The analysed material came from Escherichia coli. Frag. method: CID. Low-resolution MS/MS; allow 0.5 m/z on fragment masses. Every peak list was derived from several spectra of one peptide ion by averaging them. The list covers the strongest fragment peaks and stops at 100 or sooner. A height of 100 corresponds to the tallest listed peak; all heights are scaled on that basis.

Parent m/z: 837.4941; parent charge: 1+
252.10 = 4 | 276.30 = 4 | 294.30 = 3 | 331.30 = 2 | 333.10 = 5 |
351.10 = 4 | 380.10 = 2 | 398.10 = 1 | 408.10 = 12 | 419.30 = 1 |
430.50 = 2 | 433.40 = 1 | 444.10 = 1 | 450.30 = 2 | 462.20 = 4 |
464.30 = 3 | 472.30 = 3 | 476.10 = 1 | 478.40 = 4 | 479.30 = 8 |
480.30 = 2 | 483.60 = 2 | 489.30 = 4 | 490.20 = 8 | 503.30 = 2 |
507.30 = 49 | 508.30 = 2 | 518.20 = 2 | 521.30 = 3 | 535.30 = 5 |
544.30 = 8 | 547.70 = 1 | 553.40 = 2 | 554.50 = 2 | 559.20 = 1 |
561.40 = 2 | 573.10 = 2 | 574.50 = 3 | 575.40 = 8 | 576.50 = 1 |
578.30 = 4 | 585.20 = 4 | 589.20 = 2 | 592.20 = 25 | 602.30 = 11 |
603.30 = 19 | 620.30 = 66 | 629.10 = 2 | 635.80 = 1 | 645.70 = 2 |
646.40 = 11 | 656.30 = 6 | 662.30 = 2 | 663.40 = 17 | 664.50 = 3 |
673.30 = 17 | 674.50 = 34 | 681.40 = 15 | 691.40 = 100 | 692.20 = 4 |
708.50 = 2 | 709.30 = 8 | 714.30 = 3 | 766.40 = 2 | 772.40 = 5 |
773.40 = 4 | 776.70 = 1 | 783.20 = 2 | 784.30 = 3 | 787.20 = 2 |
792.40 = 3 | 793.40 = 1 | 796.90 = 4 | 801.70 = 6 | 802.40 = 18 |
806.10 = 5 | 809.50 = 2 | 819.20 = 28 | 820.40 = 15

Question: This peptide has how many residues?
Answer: It has 8 residues.

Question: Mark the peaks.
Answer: 681.40 (y6), 408.10 (b4), 507.30 (b5 +V), 620.30 (b6 +L), 691.40 (b7 +A), 602.30 (b6-H2O), 673.30 (b7-H2O), 479.30 (a5), 663.40 (a7), 508.30 (b5 iso1)

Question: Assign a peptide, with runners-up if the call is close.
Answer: GVHNVLAK (prob. 0.99)

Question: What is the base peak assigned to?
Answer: The peak at m/z 691.40 is b7: the first 7 residues (GVHNVLA), charge 1+.

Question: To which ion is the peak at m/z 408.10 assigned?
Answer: m/z 408.10 corresponds to b4, i.e. the first 4 residues (GVHN), charge 1+.

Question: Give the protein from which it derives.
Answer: Small ribosomal subunit protein uS5 (rpsE, P0A7W1), residues 119 to 126.